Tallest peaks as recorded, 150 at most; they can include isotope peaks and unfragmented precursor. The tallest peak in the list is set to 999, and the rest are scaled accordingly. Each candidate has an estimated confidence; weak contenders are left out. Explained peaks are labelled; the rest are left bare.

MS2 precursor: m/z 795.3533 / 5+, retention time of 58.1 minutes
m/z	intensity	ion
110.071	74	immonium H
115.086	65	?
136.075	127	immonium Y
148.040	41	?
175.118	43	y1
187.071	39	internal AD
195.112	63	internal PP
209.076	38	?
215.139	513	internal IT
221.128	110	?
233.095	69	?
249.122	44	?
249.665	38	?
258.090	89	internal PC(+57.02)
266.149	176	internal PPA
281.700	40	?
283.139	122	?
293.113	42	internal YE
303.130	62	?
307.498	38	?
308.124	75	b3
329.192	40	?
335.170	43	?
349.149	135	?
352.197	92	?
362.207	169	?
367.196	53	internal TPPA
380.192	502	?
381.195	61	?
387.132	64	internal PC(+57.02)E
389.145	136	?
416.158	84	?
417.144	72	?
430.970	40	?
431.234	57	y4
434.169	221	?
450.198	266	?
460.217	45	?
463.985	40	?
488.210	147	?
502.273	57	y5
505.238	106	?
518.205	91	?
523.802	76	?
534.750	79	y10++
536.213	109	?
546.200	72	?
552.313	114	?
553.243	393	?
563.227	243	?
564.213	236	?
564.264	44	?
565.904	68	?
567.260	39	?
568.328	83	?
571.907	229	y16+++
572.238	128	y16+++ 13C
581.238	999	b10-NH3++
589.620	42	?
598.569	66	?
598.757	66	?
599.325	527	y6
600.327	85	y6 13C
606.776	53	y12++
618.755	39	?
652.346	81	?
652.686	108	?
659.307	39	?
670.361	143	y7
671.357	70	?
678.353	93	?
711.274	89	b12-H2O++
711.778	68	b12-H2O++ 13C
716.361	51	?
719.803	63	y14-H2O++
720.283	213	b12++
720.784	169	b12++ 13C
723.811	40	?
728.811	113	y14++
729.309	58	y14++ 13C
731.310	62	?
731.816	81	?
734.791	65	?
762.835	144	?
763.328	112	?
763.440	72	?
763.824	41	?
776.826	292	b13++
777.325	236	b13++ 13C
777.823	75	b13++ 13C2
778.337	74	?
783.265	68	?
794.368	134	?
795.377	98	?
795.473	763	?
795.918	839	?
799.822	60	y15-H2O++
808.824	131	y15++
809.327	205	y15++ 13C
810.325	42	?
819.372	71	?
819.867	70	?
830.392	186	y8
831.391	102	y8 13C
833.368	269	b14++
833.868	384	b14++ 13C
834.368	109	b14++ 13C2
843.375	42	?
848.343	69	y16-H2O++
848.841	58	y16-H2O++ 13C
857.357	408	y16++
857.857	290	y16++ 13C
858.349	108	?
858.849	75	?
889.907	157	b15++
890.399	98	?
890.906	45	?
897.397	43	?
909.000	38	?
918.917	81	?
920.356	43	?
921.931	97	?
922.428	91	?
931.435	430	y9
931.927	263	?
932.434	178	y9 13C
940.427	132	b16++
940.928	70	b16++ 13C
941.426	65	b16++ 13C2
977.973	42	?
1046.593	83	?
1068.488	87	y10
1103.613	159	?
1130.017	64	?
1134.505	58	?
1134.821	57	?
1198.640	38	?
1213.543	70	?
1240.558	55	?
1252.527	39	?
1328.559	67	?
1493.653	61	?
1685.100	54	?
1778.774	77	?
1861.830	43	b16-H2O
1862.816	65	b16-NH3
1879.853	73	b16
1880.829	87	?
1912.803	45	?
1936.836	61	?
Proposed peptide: SGYEFADDRHTC(+57.02)ILITPPAN(+0.98)PC(+57.02)EDGSHTC(+57.02)APAGQAR
Est. probability: 55%
Runners-up: SGYEFADDRHTC(+57.02)ILITPPANPC(+57.02)EDGSHTC(+57.02)APAGQAR with an M+1 precursor (45%)
The 1 Da shift has two readings: isotope or deamidation.
Protein match: Nidogen-2 (NID2, Q14112)
Residues: 831-866
Organism: Homo sapiens

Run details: The sample is from Homo sapiens. Experimental condition: clinical group: histologically normal; time: adult; material: gallbladder; extract: basic reversed-phase peptide fractionation; method: basic reversed-phase fractionation, LTQ Orbitrap Elite; fraction: 07. Protease for the digest: trypsin. The peptide ions were fragmented by HCD.